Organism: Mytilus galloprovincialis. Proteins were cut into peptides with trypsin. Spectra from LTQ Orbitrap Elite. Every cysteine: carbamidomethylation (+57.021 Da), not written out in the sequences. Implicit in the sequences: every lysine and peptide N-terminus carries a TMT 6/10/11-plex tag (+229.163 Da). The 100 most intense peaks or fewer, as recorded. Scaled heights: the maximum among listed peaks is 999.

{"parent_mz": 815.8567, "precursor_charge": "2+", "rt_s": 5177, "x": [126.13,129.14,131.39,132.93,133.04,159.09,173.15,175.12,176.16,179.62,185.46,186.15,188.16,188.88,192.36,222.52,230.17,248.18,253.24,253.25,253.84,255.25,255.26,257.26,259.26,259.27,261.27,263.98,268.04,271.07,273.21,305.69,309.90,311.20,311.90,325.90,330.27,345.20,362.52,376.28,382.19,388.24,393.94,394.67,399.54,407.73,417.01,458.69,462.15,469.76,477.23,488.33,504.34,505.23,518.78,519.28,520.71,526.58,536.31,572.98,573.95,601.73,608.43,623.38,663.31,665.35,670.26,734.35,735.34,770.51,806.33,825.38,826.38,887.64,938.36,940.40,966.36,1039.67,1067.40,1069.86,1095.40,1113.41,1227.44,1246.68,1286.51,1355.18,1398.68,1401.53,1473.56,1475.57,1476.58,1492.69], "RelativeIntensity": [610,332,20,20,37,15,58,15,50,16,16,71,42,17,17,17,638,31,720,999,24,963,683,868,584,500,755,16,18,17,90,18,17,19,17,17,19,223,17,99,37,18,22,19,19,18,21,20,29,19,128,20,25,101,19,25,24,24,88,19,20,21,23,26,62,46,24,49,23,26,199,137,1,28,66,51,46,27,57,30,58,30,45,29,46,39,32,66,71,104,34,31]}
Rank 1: DCWDCECK
Chance of being right: 0.90
Modifications: only the fixed ones; Elemental formula: C61[13C]8H105N15[15N]2O22S3; Monoisotopic mass: 1629.6991 Da; Precursor error: -0.2 ppm; Precursor neutral mass: 1629.699 Da
Fragment assignments:
  126.13 reporter ion
  129.14 reporter ion
  133.04 immonium C(cam)
  159.09 immonium W
  230.17 tag ion
  345.20 b1
  376.28 y1
  477.23 a2
  505.23 b2
  519.28 y2-NH3
  536.31 y2
  663.31 a3
  665.35 y3
  806.33 b4
  825.38 y4
  940.40 y5
  966.36 b5
  1095.40 b6
  1286.51 y7